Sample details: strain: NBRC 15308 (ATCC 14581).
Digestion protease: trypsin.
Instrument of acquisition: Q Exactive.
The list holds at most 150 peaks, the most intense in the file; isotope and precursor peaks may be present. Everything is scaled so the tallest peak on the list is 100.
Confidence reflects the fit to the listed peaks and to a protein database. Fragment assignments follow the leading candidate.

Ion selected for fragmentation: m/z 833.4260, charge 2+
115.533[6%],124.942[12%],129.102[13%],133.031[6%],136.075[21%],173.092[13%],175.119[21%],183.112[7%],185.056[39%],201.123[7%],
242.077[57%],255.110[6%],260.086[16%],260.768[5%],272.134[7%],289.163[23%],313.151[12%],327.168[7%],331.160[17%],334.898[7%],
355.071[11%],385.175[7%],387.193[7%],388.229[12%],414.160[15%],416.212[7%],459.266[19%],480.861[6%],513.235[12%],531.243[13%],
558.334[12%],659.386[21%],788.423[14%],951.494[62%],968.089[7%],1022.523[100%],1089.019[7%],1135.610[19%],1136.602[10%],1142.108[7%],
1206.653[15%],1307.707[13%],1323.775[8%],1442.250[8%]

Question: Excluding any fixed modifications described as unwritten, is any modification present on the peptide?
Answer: No, nothing to report.

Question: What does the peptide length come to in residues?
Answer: The peptide has 16 residues.

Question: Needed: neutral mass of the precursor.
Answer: It comes to 1664.837 Da, via (m/z − 1.00728) × 2.

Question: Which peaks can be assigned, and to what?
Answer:
m/z 136.075: Y immonium
m/z 173.092: int. TA
m/z 175.119: y1
m/z 183.112: int. VT-H2O
m/z 185.056: b2-H2O
m/z 201.123: int. VT
m/z 242.077: b3-H2O
m/z 260.086: b3
m/z 272.134: y2-NH3
m/z 289.163: y2
m/z 388.229: y3
m/z 459.266: y4
m/z 513.235: b6-H2O
m/z 531.243: b6
m/z 558.334: y5
m/z 659.386: y6
m/z 788.423: y7
m/z 951.494: y8
m/z 1022.523: y9
m/z 1135.610: y10
m/z 1206.653: y11
m/z 1307.707: y12

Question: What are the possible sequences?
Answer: DSGVTAIAYETVAVNR (99%)

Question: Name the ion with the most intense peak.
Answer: m/z 1022.523 is labelled y9, which refers to the last 9 residues (AYETVAVNR), charge 1+.

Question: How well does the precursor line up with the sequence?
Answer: The calculated value is m/z 833.4258, and the resulting error is +0.3 ppm.